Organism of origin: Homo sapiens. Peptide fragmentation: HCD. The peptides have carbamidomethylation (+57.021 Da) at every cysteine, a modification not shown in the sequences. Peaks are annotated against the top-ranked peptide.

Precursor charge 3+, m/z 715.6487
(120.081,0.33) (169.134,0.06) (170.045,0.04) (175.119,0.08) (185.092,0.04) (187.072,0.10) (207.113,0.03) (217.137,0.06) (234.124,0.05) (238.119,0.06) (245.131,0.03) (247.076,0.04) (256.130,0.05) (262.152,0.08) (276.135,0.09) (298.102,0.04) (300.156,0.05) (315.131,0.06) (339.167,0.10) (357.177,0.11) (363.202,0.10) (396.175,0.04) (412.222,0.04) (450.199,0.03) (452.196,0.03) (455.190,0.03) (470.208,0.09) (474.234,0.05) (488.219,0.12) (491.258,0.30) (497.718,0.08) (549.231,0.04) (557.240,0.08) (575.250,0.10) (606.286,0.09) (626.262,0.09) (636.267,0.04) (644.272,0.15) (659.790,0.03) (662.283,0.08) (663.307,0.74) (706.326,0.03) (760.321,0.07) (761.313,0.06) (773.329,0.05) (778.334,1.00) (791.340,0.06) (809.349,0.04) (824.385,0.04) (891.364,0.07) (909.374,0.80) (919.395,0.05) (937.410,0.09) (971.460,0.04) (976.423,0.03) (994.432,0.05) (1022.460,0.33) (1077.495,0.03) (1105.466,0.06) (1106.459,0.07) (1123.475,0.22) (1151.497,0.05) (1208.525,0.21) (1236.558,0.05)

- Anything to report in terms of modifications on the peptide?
  Modifications to report: none.

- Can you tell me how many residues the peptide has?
  The peptide is 20 residues long.

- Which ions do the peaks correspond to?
  175.119 [y1]; 262.152 [y2]; 363.202 [y3]; 491.258 [y4]; 606.286 [y5]; 663.307 [y6]; 778.334 [y7]; 909.374 [y8]; 455.190 [y8²⁺]; 1022.460 [y9]; 1151.497 [y10]; 1208.525 [y11]; 185.092 [b2]; 256.130 [b3]; 357.177 [b4]; 488.219 [b5]; 575.250 [b6]; 662.283 [b7]; 809.349 [b8]; 937.410 [b9]; 994.432 [b10]; 1123.475 [b11]; 1236.558 [b12]; 474.234 [y4-NH3]; 760.321 [y7-H2O]; 761.313 [y7-NH3]; 891.364 [y8-H2O]; 659.790 [y12-H2O²⁺]; 238.119 [b3-H2O]; 339.167 [b4-H2O]; 470.208 [b5-H2O]; 557.240 [b6-H2O]; 644.272 [b7-H2O]; 791.340 [b8-H2O]; 919.395 [b9-H2O]; 976.423 [b10-H2O]; 1105.466 [b11-H2O]; 187.072 [int GE]; 217.137 [int LM-CO]; 245.131 [int LM]; 247.076 [int MD]; 276.135 [int FQ]; 300.156 [int GEL]; 315.131 [int QGE]; 450.199 [int SSFQ]; 120.081 [immonium F]

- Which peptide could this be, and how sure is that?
  PSATMSSFQGELMDGDQTSR (prob. 99%)

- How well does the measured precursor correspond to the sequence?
  The calculated m/z is 715.6456, so the error is +4.3 ppm.

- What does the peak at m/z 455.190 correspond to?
  The peak at m/z 455.190 is the ion y8²⁺, which here means the last 8 residues (MDGDQTSR), charge 2+.

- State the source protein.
  E3 ubiquitin-protein ligase RNF34 (RNF34, Q969K3), residues 186 to 205.

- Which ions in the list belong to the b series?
  b2, b3, b4, b5, b6, b7, b8, b9, b10, b11 and b12.